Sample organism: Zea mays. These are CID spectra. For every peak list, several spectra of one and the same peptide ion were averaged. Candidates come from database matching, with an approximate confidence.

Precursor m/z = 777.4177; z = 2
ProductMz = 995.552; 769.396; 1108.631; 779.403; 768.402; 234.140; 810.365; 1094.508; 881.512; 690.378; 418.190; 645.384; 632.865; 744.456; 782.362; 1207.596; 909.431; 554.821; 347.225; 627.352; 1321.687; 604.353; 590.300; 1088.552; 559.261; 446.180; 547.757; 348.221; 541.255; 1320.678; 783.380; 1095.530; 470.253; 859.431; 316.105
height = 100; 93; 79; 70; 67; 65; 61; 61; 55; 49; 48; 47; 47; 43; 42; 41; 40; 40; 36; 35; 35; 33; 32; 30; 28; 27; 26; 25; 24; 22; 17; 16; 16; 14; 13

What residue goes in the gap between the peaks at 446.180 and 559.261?
Delta = 113.081; match: leucine or isoleucine (L/I) (residue mass 113.084).

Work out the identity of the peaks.
234.140 y2
347.225 y3
645.384 y6
744.456 y7
881.512 y8
995.552 y9
1108.631 y10
554.821 y10²⁺
604.353 y11²⁺
632.865 y12²⁺
690.378 y13²⁺
446.180 b5
559.261 b6
810.365 b8
909.431 b9
1094.508 b11
547.757 b11²⁺
1207.596 b12
1320.678 b13
541.255 b6-H2O
418.190 a5
782.362 a8
768.402 precursor-H2O²⁺
1095.530 b11 isotope
1321.687 b13 isotope

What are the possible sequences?
SSDGVLNHVNALLSK (almost certain)